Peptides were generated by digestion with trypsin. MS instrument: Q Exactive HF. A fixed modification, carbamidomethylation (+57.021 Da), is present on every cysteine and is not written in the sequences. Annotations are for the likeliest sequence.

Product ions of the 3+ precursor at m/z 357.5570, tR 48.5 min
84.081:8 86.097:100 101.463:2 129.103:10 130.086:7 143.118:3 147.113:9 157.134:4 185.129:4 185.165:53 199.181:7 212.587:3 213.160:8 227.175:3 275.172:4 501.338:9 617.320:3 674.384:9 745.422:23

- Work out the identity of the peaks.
  147.113 y1; 674.384 y5; 745.422 y6; 213.160 b2; 129.103 y1-H2O; 130.086 y1-NH3; 185.165 a2; 157.134 internal LA-CO; 185.129 internal LA; 199.181 internal IL-CO; 227.175 internal IL; 84.081 imm. K-NH3; 86.097 imm. L/I

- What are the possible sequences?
  VILAERLEK, 0.99

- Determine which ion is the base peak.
  mz=86.097; ion=imm. L/I; description=the immonium ion of leucine or isoleucine